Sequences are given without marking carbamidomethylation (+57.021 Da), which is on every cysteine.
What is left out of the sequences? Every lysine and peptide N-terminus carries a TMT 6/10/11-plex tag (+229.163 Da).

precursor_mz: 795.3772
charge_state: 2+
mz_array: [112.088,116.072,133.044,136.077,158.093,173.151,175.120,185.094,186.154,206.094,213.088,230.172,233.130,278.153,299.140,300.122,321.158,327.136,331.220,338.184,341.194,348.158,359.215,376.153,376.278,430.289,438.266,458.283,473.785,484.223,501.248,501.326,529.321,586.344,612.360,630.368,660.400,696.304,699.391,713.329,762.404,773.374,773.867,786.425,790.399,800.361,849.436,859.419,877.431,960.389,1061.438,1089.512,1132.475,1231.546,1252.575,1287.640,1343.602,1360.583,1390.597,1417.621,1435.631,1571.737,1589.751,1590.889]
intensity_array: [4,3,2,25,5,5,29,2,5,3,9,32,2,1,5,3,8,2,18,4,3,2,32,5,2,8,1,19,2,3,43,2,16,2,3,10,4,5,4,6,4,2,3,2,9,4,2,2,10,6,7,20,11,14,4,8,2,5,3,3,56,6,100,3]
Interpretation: EVATCSPDYYR (confidence 0.99)
Monoisotopic mass: 1588.7394 Da
Precursor mass error: +0.3 ppm
From protein: Leucine--tRNA ligase (leuS, Q0K707)
Residues: 600-610
Protein's organism: Cupriavidus necator
Neutral mass: 1588.740 Da
Order taken from the database: P7-D8
Fragment assignments: precursor (1589.75); y_3 (501.25); intact tag (230.17); b_1 (359.22); y_1 (175.12); immonium Y (136.08); b_8 (1089.51); b_2 (458.28); a_1 (331.22); b_3 (529.32); y_10 (1231.55); y_9 (1132.48); b_6 (877.43); b_4 (630.37); b_5 (790.40); internal PD (213.09); a_2 (430.29); y_2-NH3 (321.16); y_8 (1061.44); y_7 (960.39); y_5 (713.33); y_1-NH3 (158.09); internal YY-CO (299.14); y_5-NH3 (696.30); internal PDY (376.15); immonium R-NH3 (112.09); y_2 (338.18); y_6 (800.36); a_5 (762.40); b_9 (1252.58); internal SPD (300.12); y_3-NH3 (484.22); b_4-H2O (612.36); internal YY (327.14); a_3 (501.33); b_6-H2O (859.42); internal SP (185.09); immonium C(cam) (133.04); a_6 (849.44)

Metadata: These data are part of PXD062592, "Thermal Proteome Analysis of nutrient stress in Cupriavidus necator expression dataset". Sample organism: Cupriavidus necator H16. Sample conditions: strain: H16; material: cells. Protein cleavage by trypsin. Data were collected on Q Exactive. Processing: isotope clusters collapsed and converted to charge 1; other peaks left as measured.